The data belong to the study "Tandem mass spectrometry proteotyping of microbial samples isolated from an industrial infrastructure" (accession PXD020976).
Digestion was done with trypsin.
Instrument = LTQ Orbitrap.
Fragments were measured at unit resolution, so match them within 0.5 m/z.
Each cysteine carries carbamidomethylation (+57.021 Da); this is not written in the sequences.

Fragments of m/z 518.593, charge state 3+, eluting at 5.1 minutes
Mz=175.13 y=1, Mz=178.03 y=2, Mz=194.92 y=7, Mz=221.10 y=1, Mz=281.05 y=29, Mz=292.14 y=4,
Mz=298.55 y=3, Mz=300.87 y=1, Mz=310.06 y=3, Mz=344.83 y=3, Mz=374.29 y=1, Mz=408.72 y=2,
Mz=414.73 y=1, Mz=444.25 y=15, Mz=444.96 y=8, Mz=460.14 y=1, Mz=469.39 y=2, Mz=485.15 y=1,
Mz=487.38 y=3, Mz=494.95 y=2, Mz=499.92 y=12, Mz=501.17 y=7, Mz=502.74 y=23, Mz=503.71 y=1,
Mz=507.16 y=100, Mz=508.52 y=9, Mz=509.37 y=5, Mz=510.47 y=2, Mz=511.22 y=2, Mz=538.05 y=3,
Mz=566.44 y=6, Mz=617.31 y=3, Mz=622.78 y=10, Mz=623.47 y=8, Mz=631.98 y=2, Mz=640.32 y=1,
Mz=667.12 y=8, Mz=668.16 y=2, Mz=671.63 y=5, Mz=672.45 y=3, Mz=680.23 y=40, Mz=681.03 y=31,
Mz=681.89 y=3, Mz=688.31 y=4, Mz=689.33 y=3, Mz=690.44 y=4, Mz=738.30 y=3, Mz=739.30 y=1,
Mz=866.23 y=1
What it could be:
1) GHDLDEAKANEAKR, 99%
Molecular formula: C63H104N22O24
Theoretical neutral mass: 1552.7594 Da
Intensity explained: 35%
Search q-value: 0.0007
Protein match: ATP synthase epsilon chain (atpC_2, A0A2A4A8A3)
Position in protein: 86-99
Precursor neutral mass: 1552.757 Da
Ion assignments:
680.23 y12^2+
444.25 y8^2+
499.92 y9-H2O^2+ or y13^3+
622.78 y11^2+
508.52 y9^2+
667.12 b6
194.92 b2
566.44 y10^2+
688.31 y6
690.44 b13^2+
292.14 b3-H2O
617.31 y5
310.06 b3
738.30 b7
538.05 b5
408.72 y7^2+
469.39 b9^2+
668.16 b6 isotope
739.30 b7 isotope